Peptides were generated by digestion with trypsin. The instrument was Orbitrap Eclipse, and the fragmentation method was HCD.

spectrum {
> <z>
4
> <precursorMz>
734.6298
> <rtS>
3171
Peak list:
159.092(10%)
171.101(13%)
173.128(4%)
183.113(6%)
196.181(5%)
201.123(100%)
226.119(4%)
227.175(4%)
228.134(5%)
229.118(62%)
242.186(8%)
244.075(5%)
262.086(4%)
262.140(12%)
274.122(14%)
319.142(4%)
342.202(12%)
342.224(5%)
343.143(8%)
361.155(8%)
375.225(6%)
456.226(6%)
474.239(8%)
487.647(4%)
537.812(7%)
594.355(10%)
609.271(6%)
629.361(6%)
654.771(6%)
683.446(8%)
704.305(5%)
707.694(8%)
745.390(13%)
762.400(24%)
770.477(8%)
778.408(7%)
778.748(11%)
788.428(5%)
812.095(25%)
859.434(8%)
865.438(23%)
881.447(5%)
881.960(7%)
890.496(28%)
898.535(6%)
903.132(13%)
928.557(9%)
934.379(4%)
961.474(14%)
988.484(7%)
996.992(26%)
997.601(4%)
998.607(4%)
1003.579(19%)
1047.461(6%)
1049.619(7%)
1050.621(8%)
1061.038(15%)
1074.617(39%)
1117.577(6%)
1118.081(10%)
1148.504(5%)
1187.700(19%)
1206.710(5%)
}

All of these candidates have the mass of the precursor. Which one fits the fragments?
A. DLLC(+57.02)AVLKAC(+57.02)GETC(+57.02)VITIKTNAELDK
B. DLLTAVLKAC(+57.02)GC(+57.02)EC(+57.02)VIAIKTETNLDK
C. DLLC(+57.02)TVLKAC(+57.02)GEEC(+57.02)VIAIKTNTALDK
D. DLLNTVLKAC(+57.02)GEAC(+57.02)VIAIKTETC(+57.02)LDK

C, sequence DLLC(+57.02)TVLKAC(+57.02)GEEC(+57.02)VIAIKTNTALDK. Matched b and y fragment ions: 8 for A, 6 for B, 22 for C and 6 for D.

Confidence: 0.99
Interpreted peaks: 262.140 [y(2)]; 375.225 [y(3)]; 762.400 [y(7)]; 890.496 [y(8)]; 1003.579 [y(9)]; 1074.617 [y(10)]; 537.812 [y(10)²⁺]; 1187.700 [y(11)]; 594.355 [y(11)²⁺]; 788.428 [y(14)²⁺]; 961.474 [y(17)²⁺]; 996.992 [y(18)²⁺]; 1061.038 [y(19)²⁺]; 707.694 [y(19)³⁺]; 1117.577 [y(20)²⁺]; 745.390 [y(20)³⁺]; 778.408 [y(21)³⁺]; 812.095 [y(22)³⁺]; 865.438 [y(23)³⁺]; 903.132 [y(24)³⁺]; 229.118 [b(2)]; 342.202 [b(3)]; 988.484 [y(18)-NH3²⁺]; 201.123 [a(2)]; 227.175 [int. LL]; 242.186 [int. LK]; 244.075 [int. C(+57.02)T-H2O]; 262.086 [int. C(+57.02)T]; 274.122 [int. LC(+57.02)]; 343.143 [int. C(+57.02)TV-H2O]; 361.155 [int. C(+57.02)TV]; 474.239 [int. LC(+57.02)TV]; 778.748 [y(21)³⁺+i]; 1118.081 [y(20)²⁺+i]